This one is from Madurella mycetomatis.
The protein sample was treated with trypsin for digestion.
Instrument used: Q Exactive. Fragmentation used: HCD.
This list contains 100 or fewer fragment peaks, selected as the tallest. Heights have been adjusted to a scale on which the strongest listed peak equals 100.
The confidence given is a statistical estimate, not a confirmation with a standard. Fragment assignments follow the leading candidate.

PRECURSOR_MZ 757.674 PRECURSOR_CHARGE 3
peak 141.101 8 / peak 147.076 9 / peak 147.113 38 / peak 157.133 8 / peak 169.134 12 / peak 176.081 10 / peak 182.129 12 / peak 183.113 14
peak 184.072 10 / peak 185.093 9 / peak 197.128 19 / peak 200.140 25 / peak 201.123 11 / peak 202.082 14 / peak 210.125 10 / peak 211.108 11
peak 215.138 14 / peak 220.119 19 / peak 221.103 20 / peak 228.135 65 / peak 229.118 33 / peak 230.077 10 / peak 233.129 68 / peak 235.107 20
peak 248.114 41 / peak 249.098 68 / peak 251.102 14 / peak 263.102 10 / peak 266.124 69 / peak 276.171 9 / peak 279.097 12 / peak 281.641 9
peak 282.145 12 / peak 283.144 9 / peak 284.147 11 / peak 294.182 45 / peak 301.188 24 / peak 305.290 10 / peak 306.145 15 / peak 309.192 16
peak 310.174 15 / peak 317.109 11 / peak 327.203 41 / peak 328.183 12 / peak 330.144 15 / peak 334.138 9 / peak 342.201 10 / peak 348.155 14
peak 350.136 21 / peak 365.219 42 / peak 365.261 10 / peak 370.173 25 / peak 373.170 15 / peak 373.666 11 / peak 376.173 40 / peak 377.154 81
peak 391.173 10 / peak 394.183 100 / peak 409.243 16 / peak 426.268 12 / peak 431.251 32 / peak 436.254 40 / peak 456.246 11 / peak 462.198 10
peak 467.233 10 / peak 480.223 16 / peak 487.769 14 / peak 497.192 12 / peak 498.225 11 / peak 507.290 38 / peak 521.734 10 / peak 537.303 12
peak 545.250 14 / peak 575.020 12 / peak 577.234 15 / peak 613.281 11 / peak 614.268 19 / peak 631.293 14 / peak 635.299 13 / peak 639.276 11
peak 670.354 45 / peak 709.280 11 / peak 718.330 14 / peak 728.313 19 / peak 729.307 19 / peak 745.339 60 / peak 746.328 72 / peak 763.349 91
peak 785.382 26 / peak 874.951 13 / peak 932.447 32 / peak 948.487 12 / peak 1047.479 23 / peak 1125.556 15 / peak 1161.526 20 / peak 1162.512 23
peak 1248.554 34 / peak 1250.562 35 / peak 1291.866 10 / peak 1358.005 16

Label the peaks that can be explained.
147.113 y1 +K | 294.182 y2 +F | 365.219 y3 +A | 183.113 y3(2+) | 436.254 y4 +A | 507.290 y5 +A | 670.354 y6 +Y | 785.382 y7 +D | 932.447 y8 +F | 1047.479 y9 +D | 1161.526 y10 +N | 1248.554 y11 +S | 266.124 b2 +QH | 394.183 b3 +Q | 281.641 b5(2+) +PA | 763.349 b7 +SN | 276.171 y2-H2O | 248.114 b2-H2O | 249.098 b2-NH3 | 376.173 b3-H2O | 377.154 b3-NH3 | 545.250 b5-NH3 | 631.293 b6-H2O | 745.339 b7-H2O | 746.328 b7-NH3 | 373.170 b7-H2O(2+) | 373.666 b7-NH3(2+) | 184.072 internal SN-H2O | 202.082 internal SN | 230.077 internal ND | 235.107 internal YA | 251.102 internal YS | 263.102 internal DF | 279.097 internal DY | 306.145 internal YAA | 317.109 internal SND | 330.144 internal PYS-H2O | 348.155 internal PYS | 350.136 internal DYA | 370.173 internal PASN | 462.198 internal SNPY

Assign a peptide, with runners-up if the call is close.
{"QHQPASNPYSNDFDYAAAFK": "firm"}